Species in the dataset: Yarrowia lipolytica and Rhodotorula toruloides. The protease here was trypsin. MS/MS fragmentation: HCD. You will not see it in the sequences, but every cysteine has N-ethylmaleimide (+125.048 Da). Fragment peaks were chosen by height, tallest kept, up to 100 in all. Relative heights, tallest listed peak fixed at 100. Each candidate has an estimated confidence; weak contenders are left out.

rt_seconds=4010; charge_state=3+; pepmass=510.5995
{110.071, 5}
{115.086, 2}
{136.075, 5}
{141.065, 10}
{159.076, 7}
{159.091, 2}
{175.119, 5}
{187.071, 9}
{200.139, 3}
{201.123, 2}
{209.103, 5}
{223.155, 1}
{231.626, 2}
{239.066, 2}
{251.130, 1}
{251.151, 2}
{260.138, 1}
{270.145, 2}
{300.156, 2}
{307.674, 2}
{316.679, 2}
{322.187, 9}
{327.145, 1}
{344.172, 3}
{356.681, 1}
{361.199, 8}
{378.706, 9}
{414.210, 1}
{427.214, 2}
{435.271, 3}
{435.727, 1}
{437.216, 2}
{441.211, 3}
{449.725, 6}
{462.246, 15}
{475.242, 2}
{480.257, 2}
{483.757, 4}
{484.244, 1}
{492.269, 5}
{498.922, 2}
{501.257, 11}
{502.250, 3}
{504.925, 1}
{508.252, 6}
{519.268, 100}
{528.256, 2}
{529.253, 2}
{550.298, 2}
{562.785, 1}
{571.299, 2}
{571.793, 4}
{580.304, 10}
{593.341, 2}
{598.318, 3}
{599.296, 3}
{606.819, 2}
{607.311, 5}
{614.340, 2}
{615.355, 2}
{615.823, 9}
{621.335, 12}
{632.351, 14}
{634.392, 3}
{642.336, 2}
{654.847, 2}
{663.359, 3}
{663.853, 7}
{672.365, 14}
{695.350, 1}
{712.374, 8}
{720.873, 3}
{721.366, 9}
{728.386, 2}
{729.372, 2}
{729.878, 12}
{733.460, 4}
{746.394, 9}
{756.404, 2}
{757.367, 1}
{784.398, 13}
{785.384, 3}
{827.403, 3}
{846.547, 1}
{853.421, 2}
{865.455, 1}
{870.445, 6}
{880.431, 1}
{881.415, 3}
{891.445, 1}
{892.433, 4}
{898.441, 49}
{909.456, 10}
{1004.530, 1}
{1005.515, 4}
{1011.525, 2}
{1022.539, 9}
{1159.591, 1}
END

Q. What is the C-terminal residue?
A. That is arginine (R).

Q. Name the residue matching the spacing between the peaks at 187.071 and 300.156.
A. Gap: 113.085 | Match: leucine or isoleucine (L/I) | Residue mass: 113.084

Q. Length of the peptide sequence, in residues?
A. Residues: 13.

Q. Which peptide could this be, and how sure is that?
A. ADIAHLYNIGTWR
Certainty: almost certain, 99%
Not ruled out: none in contention

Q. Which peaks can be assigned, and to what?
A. {"175.119": "y1", "361.199": "y2", "462.246": "y3", "231.626": "y3^2", "519.268": "y4", "260.138": "y4^2", "632.351": "y5", "316.679": "y5^2", "746.394": "y6", "909.456": "y7", "1022.539": "y8", "1159.591": "y9", "580.304": "y9^2", "615.823": "y10^2", "672.365": "y11^2", "729.878": "y12^2", "187.071": "b2", "300.156": "b3", "508.252": "b5", "621.335": "b6", "784.398": "b7", "898.441": "b8", "449.725": "b8^2", "1011.525": "b9", "344.172": "y2-NH3", "501.257": "y4-H2O", "251.130": "y4-H2O^2", "614.340": "y5-H2O", "307.674": "y5-H2O^2", "728.386": "y6-H2O", "729.372": "y6-NH3", "891.445": "y7-H2O", "892.433": "y7-NH3", "1004.530": "y8-H2O", "1005.515": "y8-NH3", "571.299": "y9-H2O^2", "571.793": "y9-NH3^2", "606.819": "y10-H2O^2", "607.311": "y10-NH3^2", "663.359": "y11-H2O^2", "663.853": "y11-NH3^2", "720.873": "y12-H2O^2", "721.366": "y12-NH3^2", "880.431": "b8-H2O", "881.415": "b8-NH3", "441.211": "b8-NH3^2", "159.076": "a2", "480.257": "a5", "593.341": "a6", "756.404": "a7", "870.445": "a8", "504.925": "precursor-NH3^3", "209.103": "internal AH", "223.155": "internal HL-CO", "251.151": "internal HL", "322.187": "internal IAH", "414.210": "internal HLY", "435.271": "internal IAHL", "437.216": "internal DIAH", "528.256": "internal HLYN", "110.071": "imm. H", "136.075": "imm. Y", "159.091": "imm. W"}

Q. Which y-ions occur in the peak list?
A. y1, y2, y3, y4, y5, y6, y7, y8, y9, y10, y11 and y12.

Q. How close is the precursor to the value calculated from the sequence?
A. The deviation from the calculated m/z of 510.6002 is -1.3 ppm.

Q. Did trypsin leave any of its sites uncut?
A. Count: 0.

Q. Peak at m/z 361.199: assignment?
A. That's y2 at m/z 361.199, in other words the last 2 residues (WR), charge 1+.